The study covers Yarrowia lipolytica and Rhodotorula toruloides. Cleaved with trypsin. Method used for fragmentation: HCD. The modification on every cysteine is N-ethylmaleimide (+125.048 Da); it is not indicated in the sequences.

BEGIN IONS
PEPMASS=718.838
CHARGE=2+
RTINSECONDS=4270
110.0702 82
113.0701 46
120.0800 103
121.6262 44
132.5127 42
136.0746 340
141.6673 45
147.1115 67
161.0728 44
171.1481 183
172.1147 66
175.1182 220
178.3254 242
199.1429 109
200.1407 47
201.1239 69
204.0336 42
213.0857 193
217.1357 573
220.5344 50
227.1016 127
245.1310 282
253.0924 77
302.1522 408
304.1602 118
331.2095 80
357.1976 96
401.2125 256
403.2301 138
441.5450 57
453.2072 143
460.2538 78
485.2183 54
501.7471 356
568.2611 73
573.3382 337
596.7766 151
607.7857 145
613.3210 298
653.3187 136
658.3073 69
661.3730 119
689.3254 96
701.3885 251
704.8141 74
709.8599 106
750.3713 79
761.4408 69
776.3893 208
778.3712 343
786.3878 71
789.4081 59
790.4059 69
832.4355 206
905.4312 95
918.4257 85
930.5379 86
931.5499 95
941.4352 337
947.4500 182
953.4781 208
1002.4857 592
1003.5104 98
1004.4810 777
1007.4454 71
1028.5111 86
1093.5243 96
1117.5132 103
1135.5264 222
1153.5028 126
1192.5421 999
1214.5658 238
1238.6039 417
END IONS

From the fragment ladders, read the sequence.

Precursor (2+) at m/z 718.838: neutral mass 1435.661 Da.

Take water plus a proton (19.018) as the start and read the y series from the C-terminus:
y1 175.1182: +156.1004 = R
y2 304.1602: +129.0420 = E
y3 403.2301: +99.0699 = V
y5 573.3382: +170.1081 = possibly A + V, or G + L/I (order not shown)
y6 701.3885: +128.0503 = Q
y7 832.4355: +131.0470 = M
y8 947.4500: +115.0145 = D
y9 1004.4810: +57.0310 = G
y10 1135.5264: +131.0454 = M
y11 1192.5421: +57.0157 = G
Last y -> MH+ (whole peptide): 244.13 = possibly F + P, or L/I + M (order not shown)

b ions, from the N-terminus, starting at a proton (1.007):
b2 245.1310: +244.1237 = possibly F + P, or L/I + M (order not shown)
b3 302.1522: +57.0212 = G

What the steps support is <gap 244.1237>GMGDMQ<gap 170.1081>VER; they leave the rest open.

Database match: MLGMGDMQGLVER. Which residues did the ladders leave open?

The gap of 244.1237 is ML, calculated 244.125.
The gap of 170.1081 is GL, calculated 170.106.
Total: 1435.662 Da calculated, 1435.661 Da from the precursor.

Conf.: 99%
Matched peaks: 1192.5421 y11 | 1004.4810 y9 | 217.1357 a2 | 302.1522 b3 | 573.3382 y5 | 245.1310 b2 | 701.3885 y6 | 1135.5264 y10 | 175.1182 y1 | 832.4355 y7 | 947.4500 y8 | 596.7766 y11(2+) | 403.2301 y3 | 653.3187 y12(2+) | 304.1602 y2 | 1117.5132 y10-H2O | 568.2611 y10(2+)